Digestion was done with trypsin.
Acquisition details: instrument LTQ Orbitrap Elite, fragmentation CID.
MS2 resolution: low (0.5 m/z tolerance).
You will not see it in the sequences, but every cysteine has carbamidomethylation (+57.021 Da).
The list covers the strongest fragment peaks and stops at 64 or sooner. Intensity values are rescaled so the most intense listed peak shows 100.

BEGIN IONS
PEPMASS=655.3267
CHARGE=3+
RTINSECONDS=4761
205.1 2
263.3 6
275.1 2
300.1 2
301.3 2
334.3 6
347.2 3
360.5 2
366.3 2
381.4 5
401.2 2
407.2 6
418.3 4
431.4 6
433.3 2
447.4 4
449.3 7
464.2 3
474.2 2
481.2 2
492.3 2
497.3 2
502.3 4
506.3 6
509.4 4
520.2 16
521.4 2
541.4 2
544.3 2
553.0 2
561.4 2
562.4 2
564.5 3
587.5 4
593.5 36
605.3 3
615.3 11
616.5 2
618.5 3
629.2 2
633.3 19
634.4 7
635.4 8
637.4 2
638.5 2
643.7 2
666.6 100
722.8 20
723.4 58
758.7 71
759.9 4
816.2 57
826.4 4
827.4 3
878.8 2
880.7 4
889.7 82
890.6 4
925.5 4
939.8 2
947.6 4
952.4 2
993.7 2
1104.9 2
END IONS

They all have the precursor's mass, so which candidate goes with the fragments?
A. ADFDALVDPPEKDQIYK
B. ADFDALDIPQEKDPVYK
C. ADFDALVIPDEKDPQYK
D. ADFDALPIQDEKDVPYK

ADFDALPIQDEKDVPYK, option D.

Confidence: high, 99%
Fragment annotation: 334.3 = b3+; 407.2 = y3+; 449.3 = b4+; 497.3 = y8++; 502.3 = b5-H2O+; 506.3 = y4+; 520.2 = b5+; 521.4 = b5+ isotope; 561.4 = y9++; 593.5 = y15+++; 605.3 = a6+; 615.3 = b6-H2O+; 633.3 = b6+; 634.4 = b6+ isotope; 666.6 = y11++; 723.4 = y12++; 758.7 = y13++; 816.2 = y14++; 889.7 = y15++